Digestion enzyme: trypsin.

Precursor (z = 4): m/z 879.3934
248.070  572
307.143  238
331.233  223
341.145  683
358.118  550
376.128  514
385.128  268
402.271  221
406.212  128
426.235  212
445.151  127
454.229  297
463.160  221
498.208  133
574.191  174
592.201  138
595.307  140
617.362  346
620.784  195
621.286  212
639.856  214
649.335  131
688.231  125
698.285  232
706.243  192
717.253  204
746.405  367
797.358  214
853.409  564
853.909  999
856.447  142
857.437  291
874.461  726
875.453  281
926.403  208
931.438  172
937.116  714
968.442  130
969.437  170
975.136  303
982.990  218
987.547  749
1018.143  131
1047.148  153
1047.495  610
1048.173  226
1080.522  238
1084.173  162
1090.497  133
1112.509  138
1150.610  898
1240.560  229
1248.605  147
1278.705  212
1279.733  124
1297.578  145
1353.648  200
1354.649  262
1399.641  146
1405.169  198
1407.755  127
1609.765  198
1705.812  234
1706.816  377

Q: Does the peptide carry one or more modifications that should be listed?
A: Yes, record carbamidomethylation on C1 and carbamidomethylation on C10.

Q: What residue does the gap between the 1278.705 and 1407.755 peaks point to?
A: The residue mass of glutamate (E) is 129.043, which matches the gap of 129.050.

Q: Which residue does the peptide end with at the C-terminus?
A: K (lysine).

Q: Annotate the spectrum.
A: {"y3 +LAK": 331.233, "y4 +A": 402.271, "y6 +SQ": 617.362, "y7 +E": 746.405, "y8 +Q": 874.461, "y9 +I": 987.547, "y10 +Y": 1150.610, "y11 +K": 1278.705, "y11++": 639.856, "y12 +E": 1407.755, "y17++": 982.990, "y21++": 1248.605, "y24++ +PSE": 1405.169, "y24+++": 937.116, "y26+++ +EN": 1018.143, "y27+++ +S": 1047.148, "b2 +C(+57.02)S": 248.070, "b3 +Q": 376.128, "b4 +S": 463.160, "b5 +E": 592.201, "b6 +N": 706.243, "y8-H2O": 856.447, "y8-NH3": 857.437, "b3-H2O": 358.118, "b4-H2O": 445.151, "b5-H2O": 574.191, "b6-H2O": 688.231, "int. ENP": 341.145, "int. PSEC(+57.02)QD": 717.253}

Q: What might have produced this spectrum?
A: C(+57.02)SQSENPSEC(+57.02)QDKGEEELEKYIQESQALAK
Est. probability: 99%
Competing matches: nothing close

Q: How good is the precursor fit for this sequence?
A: The m/z should be 879.3951 in theory, so the error is -1.9 ppm.

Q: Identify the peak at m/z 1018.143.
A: The m/z 1018.143 peak is y26+++, meaning the last 26 residues (ENPSECQDKGEEELEKYIQESQALAK), charge 3+.

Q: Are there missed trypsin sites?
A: missed=2; after K13 and K20.